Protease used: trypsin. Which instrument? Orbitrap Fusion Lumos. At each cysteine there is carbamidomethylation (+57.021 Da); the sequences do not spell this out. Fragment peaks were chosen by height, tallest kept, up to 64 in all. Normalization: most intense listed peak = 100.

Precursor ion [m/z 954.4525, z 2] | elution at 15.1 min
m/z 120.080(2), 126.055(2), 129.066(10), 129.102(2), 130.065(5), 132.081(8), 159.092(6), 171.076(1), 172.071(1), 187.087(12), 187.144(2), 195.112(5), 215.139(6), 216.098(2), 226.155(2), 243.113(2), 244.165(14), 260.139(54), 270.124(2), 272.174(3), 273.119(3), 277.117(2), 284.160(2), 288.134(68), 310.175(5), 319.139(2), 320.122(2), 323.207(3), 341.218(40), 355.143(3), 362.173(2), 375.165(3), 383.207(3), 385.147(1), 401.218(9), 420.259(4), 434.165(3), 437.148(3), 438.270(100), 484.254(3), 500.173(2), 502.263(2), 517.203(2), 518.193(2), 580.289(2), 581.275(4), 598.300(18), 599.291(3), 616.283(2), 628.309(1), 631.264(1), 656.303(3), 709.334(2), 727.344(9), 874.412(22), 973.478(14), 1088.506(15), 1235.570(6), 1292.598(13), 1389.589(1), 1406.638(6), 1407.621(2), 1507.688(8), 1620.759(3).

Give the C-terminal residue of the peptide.
K (lysine).

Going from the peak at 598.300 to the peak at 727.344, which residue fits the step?
Peak-to-peak difference 129.044; matches glutamate (E), residue mass 129.043.

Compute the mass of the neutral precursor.
Neutral mass = 2 × (m/z − 1.00728) = 1906.890 Da.

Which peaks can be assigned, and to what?
y2 +PK at 244.17 | y3 +P at 341.22 | y4 +P at 438.27 | y5 +C at 598.30 | y6 +E at 727.34 | y7 +F at 874.41 | y8 +V at 973.48 | y9 +D at 1088.51 | y10 +F at 1235.57 | y11 +G at 1292.60 | y12 +N at 1406.64 | y13 +T at 1507.69 | y14 +L at 1620.76 | b2 +TW at 288.13 | b3 +L at 401.22 | b4 +T at 502.26 | y1-H2O at 129.10 | y2-H2O at 226.16 | y3-H2O at 323.21 | y4-H2O at 420.26 | y5-NH3 at 581.28 | y6-H2O at 709.33 | b2-H2O at 270.12 | b3-H2O at 383.21 | b4-H2O at 484.25 | b6-NH3 at 656.30 | a2 at 260.14 | int(NG) at 172.07 | int(LT-CO) at 187.14 | int(PP) at 195.11 | int(LT) at 215.14 | int(TN) at 216.10 | int(TNG) at 273.12 | int(FE) at 277.12 | int(NGF) at 319.14 | int(GFD) at 320.12 | int(CPP) at 355.14 | int(FDV) at 362.17 | int(NGFD) at 434.17 | int(FEC) at 437.15 | F immonium at 120.08 | W immonium at 159.09

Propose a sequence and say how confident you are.
TWLTNGFDVFECPPPK [0.99]

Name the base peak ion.
The annotation at m/z 438.270 is y4, which stands for the last 4 residues (PPPK), charge 1+.

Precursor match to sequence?
Calculation gives m/z 954.4535, hence an error of -1.0 ppm.

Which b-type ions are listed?
b2, b3 and b4.

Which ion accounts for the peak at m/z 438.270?
mz=438.270; ion=y4; description=the last 4 residues (PPPK), charge 1+